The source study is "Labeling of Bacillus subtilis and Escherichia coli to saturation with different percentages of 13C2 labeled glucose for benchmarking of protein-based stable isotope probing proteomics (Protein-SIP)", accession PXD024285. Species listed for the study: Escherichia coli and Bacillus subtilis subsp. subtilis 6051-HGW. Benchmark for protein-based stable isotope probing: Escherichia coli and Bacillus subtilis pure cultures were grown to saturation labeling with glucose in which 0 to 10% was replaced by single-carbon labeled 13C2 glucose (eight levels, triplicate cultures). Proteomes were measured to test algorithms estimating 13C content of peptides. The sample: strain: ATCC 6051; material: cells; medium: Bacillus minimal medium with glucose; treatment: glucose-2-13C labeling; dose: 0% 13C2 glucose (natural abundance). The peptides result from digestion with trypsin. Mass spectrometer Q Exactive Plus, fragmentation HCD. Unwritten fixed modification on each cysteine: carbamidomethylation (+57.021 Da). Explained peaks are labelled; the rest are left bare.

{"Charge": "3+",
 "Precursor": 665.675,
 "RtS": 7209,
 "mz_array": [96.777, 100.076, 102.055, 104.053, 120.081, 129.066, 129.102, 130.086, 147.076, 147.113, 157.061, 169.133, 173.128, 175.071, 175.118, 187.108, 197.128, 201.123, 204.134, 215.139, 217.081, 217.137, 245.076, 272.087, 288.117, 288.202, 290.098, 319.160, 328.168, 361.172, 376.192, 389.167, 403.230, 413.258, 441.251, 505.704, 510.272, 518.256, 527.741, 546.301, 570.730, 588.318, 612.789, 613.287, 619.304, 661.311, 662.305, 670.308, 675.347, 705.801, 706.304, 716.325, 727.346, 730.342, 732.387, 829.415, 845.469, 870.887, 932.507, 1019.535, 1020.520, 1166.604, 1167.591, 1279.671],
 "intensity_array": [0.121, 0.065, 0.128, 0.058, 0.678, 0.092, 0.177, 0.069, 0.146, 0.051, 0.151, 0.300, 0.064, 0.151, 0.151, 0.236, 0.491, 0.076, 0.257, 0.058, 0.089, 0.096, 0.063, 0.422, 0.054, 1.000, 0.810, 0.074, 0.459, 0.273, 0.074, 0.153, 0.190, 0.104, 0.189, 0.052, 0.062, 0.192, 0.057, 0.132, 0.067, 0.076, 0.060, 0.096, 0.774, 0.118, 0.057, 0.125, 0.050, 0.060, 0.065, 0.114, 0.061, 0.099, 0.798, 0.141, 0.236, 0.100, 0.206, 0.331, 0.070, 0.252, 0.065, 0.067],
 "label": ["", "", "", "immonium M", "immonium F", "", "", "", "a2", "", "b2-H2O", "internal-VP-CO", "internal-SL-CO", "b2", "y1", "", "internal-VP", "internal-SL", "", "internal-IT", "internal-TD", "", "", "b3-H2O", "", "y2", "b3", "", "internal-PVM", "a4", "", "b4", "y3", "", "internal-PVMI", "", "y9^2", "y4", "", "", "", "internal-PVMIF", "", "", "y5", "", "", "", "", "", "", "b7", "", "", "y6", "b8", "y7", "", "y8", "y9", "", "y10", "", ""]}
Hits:
1. SSDVPVMIFSSLITDDLR (near certain, 99%)
Modifications: none | Formula: C87H143N21O30S | Monoisotopic mass: 1994.0030 Da | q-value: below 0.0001 | Species: Bacillus subtilis | Neutral mass: 1994.003 Da